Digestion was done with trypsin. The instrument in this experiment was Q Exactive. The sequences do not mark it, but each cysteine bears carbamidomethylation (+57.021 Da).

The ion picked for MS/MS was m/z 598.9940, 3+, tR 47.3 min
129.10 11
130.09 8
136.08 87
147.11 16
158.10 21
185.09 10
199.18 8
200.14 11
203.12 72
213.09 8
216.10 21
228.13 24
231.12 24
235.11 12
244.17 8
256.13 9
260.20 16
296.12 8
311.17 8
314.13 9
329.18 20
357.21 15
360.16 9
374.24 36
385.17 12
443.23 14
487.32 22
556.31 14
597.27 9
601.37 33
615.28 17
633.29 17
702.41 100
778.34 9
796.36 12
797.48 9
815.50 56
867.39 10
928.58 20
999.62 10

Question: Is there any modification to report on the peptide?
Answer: No, none to report.

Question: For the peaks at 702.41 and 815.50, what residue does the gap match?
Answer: A gap of 113.09 fits leucine or isoleucine (L/I), residue mass 113.08.

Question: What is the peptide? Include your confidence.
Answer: MVETTAYALLTNLNLK
Reliability: 0.99

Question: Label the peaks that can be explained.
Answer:
mz,ion
702.41,y6+
136.08,Y immonium
203.12,a2+
815.50,y7+
374.24,y3+
601.37,y5+
228.13,NL internal
231.12,b2+
487.32,y4+
216.10,TN internal
928.58,y8+
329.18,LTN internal
615.28,b6-H2O+
633.29,b6+
147.11,y1+
260.20,y2+
357.21,y3-NH3+
443.23,TNLN internal
796.36,b7+
235.11,AY internal
200.14,NL-CO internal
129.10,y1-H2O+
999.62,y9+
867.39,b8+
360.16,b3+
778.34,b7-H2O+
797.48,y7-H2O+
311.17,LTN-H2O internal
244.17,y4++
130.09,y1-NH3+

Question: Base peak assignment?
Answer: Ion y6+ is the peak at m/z 702.41: the last 6 residues (TNLNLK), charge 1+.

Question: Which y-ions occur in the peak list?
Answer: y1, y2, y3, y4, y5, y6, y7, y8 and y9.

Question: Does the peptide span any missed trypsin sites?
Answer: None were missed.

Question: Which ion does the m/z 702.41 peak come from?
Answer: m/z 702.41, ion y6+, the last 6 residues (TNLNLK), charge 1+.